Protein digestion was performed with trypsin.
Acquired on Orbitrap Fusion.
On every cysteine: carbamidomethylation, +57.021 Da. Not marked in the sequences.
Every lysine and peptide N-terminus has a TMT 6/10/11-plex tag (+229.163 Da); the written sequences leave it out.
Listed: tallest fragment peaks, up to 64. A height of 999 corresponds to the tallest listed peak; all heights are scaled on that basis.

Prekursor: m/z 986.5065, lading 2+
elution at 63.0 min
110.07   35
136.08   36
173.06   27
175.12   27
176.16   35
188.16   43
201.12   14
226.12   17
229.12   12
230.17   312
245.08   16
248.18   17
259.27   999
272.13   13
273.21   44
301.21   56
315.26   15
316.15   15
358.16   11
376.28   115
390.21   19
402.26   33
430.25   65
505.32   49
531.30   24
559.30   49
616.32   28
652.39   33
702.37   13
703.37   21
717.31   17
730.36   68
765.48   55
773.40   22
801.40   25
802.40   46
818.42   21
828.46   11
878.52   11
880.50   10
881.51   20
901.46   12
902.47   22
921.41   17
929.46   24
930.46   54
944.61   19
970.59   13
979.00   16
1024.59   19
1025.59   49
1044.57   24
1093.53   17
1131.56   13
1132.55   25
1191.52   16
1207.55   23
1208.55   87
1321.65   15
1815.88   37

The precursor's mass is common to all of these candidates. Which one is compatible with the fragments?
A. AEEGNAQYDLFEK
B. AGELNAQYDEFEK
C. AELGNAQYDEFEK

A - AEEGNAQYDLFEK.

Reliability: firm, 99%
Assigned peaks: immonium Y at 136.08; tag ion at 230.17; a1 at 273.21; b1 at 301.21; y1 at 376.28; a2 at 402.26; b2 at 430.25; y2 at 505.32; a3 at 531.30; b3 at 559.30; b4 at 616.32; y3 at 652.39; a5 at 702.37; b5 at 730.36; y4 at 765.48; a6 at 773.40; b6 at 801.40; y5 at 880.50; a7 at 901.46; b7 at 929.46; b9 at 1207.55